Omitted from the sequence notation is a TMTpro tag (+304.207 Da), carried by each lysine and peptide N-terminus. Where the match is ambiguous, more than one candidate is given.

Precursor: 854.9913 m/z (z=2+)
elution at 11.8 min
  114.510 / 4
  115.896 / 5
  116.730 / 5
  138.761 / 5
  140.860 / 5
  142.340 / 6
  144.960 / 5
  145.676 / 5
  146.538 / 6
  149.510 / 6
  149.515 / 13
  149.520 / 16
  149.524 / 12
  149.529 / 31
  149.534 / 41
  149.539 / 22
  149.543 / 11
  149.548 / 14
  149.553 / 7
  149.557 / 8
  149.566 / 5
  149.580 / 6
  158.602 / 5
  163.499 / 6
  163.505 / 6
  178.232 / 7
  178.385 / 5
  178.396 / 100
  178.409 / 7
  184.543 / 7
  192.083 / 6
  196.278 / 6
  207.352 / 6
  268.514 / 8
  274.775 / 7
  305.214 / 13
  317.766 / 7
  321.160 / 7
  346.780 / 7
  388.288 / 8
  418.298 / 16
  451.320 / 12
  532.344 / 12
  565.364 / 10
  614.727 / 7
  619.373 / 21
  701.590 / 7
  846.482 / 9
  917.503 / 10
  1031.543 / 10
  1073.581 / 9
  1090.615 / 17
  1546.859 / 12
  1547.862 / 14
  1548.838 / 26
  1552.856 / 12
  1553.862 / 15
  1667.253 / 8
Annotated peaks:
mz,ion
619.373,b3
1090.615,y7
418.298,b1
305.214,tag ion
532.344,b2
451.320,y1
565.364,y2
1031.543,b7
917.503,b6
1073.581,y7-NH3
846.482,p-NH3++
Potential peptides:
#1 LNSPNSNINK | secure, 99%
Monoisotopic mass: 1707.9765 Da | Precursor error: -4.9 ppm | Intensity explained: 20% | Cleavages seen: 7 of 9 | Protein match: General transcriptional corepressor CYC8 (CYC8, P14922) | Taxon: Saccharomyces cerevisiae | Neutral mass: 1707.968 Da | Residues whose order the peaks leave open: P4-S6

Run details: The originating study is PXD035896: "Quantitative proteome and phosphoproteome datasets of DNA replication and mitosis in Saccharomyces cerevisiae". Sampled organism(s): Saccharomyces cerevisiae. Recorded for this sample: strain: W303; material: cells; genotype: wild type; medium: YEPD (yeast extract, peptone, glucose); method: TMT isobaric labelling. Protease for the digest: trypsin. MS2 fragmentation method: HCD.